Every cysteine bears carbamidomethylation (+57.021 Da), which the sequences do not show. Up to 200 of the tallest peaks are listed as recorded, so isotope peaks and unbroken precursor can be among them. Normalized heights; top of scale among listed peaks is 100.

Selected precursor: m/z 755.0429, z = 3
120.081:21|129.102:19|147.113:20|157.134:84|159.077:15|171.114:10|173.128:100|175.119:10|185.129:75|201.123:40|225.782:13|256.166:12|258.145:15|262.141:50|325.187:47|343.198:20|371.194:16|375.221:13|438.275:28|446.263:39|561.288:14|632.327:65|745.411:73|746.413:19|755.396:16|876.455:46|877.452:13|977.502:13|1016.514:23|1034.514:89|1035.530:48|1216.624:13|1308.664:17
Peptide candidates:
1. AIASISAGNDESIGTMIADAIDK [0.99]
Modifications: none; Molecular formula: C94H159N25O37S; Calculated monoisotopic mass: 2262.1049 Da; Precursor error: +0.9 ppm; Share of listed intensity explained: 89%; Cleavages seen: 13 of 22; Protein: RuBisCO large subunit-binding protein subunit alpha, chloroplastic (LOC101266598, A0A3Q7J0I3); Location: 192-214; Residues the ladder does not order: A1-I2, I5-I13
Fragment matches: 147.11 (y1); 262.14 (y2); 375.22 (y3); 446.26 (y4); 561.29 (y5); 632.33 (y6); 745.41 (y7); 876.46 (y8); 977.50 (y9); 1034.51 (y10); 185.13 (b2); 256.17 (b3); 343.20 (b4); 129.10 (y1-H2O); 1016.51 (y10-H2O); 1216.62 (y12-H2O); 325.19 (b4-H2O); 438.28 (b5-H2O); 157.13 (a2); 159.08 (int AS); 171.11 (int IG); 173.13 (int SI-CO); 201.12 (int SI); 258.15 (int SIG); 371.19 (int IADA); 746.41 (y7 iso1); 877.45 (y8 iso1)

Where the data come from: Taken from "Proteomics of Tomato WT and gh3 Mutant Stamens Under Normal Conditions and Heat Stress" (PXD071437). The sample comes from Solanum lycopersicum. Recorded for this sample: strain: Micro-Tom; material: stamens from 10 mm floral buds. Digested with trypsin. Measured on Q Exactive.